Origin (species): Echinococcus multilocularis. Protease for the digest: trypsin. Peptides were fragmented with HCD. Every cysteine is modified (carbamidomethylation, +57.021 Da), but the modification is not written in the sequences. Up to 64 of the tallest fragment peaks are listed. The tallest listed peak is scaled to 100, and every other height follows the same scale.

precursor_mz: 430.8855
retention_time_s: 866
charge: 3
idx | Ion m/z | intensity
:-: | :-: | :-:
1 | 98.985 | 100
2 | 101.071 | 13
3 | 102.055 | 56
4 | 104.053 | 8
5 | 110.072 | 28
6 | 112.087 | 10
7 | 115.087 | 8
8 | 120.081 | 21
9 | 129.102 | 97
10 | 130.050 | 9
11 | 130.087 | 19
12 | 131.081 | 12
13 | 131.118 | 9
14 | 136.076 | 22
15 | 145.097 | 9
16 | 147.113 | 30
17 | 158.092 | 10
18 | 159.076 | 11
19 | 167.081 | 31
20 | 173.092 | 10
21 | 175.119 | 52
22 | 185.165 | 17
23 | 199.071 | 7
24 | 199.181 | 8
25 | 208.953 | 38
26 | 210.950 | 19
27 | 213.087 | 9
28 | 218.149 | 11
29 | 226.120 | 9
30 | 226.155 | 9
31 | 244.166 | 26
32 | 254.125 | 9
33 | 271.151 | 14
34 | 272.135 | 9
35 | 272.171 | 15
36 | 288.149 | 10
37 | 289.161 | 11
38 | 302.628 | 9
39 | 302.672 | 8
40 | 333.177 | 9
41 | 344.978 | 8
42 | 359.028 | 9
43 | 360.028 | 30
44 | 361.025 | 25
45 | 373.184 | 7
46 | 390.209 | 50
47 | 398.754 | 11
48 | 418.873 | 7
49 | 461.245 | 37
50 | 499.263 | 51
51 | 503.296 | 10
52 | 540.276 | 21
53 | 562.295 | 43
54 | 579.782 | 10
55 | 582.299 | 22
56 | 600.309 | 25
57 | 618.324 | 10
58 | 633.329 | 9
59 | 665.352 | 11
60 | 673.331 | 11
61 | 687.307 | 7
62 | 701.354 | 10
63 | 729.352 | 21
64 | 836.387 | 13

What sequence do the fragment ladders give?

Taking the precursor at m/z 430.8855 with its charge of 3+, we get a neutral mass of 1289.635 Da.

Reading the y ions from the C-terminus, with water plus a proton (19.018) as the start:
y1 175.119: +156.101 = R
y2 289.161: +114.042 = N
y3 390.209: +101.048 = T
y4 461.245: +71.036 = A
y5 562.295: +101.050 = T
Remaining mass between the last y ion and MH+: 728.35 = residues left unassigned

b series, N-terminal residue first, counted from a proton (1.007):
b2 271.151: +270.144 = a gap that could be N + R
b4 499.263: +228.112 = a gap that could be D + L/I, or E + V, or M + P
b5 600.309: +101.046 = T
b6 729.352: +129.043 = E

What the steps support is [270.144][228.112]TETATNR; they leave the rest open.

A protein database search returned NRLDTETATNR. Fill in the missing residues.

270.144 Da is NR, whose residues add up to 270.144.
228.112 Da is LD, whose residues add up to 228.111.
The peptide's calculated mass is 1289.632 Da.

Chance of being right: 99%
Peak assignments: immonium E at 102.06 | immonium R-NH3 at 112.09 | y1-NH3 at 158.09 | y1 at 175.12 | b2-NH3 at 254.13 | b2 at 271.15 | y2-NH3 at 272.14 | y2 at 289.16 | y3-NH3 at 373.18 | y3 at 390.21 | y4 at 461.25 | b4 at 499.26 | y5 at 562.30 | b5-H2O at 582.30 | b5 at 600.31 | y6-H2O at 673.33 | a6 at 701.35 | b6 at 729.35